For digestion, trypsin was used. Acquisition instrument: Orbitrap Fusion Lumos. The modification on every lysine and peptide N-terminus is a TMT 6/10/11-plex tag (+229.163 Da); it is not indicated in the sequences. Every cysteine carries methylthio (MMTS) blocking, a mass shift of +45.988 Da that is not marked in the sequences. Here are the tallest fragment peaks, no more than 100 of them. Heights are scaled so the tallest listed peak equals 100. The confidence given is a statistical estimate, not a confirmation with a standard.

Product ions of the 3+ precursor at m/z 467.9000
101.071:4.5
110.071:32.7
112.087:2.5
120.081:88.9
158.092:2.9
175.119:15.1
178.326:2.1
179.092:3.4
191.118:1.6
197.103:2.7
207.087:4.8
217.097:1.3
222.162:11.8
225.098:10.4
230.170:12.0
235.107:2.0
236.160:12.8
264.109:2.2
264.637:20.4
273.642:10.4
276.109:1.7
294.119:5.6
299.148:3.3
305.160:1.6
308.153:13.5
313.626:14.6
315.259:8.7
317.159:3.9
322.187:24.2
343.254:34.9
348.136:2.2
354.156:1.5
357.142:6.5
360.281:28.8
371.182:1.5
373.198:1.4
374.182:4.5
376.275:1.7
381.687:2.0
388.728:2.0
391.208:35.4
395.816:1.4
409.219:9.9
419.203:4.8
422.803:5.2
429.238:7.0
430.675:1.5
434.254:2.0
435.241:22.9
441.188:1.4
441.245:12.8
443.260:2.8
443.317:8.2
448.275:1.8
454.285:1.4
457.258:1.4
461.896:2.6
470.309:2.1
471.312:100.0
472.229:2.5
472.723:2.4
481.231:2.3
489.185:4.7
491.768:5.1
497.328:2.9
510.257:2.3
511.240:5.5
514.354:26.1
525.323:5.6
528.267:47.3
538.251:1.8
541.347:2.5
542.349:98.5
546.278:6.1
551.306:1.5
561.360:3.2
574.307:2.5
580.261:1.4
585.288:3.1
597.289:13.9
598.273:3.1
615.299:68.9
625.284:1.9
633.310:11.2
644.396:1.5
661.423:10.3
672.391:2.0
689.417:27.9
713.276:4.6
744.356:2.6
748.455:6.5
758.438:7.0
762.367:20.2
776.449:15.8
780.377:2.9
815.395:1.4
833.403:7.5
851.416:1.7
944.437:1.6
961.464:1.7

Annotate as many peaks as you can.
y1 = 175.119; y2 = 322.187; y3 = 489.185; y4 2+ = 313.626; y5 = 713.276; y5 2+ = 357.142; y6 2+ = 430.675; b1 = 343.254; b2 = 471.312; b3 = 542.349; b4 = 689.417; b5 = 776.449; b6 2+ = 457.258; y1-NH3 = 158.092; y2-NH3 = 305.160; y3-H3PO4 = 391.208; y4-H3PO4 = 528.267; y4-H3PO4 2+ = 264.637; y5-H3PO4 = 615.299; y5-H3PO4 2+ = 308.153; y5-H2O 2+ = 348.136; y6-H3PO4 = 762.367; y6-H3PO4 2+ = 381.687; y7-H3PO4 = 833.403; y8-H3PO4 = 961.464; y8-H3PO4 2+ = 481.231; b2-NH3 = 454.285; b3-NH3 = 525.323; b4-NH3 = 672.391; b5-H2O = 758.438; b7-H3PO4 2+ = 491.768; a1 = 315.259; a2 = 443.317; a3 = 514.354; a4 = 661.423; a5 = 748.455; precursor-H3PO4 3+ = 435.241; precursor-H2O 3+ = 461.896; SH-CO internal = 197.103; SH-H2O internal = 207.087; FS-H2O internal = 217.097; SH internal = 225.098; FS internal = 235.107; Imm-Q = 101.071; Imm-H = 110.071; Imm-R-NH3 = 112.087; Imm-F = 120.081; tag ion = 230.170

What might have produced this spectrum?
LQAFSHS[+79.9663]FR
Estimated probability: 0.99

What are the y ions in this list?
y1, y2, y3, y4, y5 and y6.

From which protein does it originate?
Tumor protein D52 (Tpd52, E9PUA7), residues 130 to 138.

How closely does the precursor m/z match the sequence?
The calculated m/z comes out at 467.9008, for an error of -1.7 ppm.

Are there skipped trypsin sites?
Missed cleavages: none.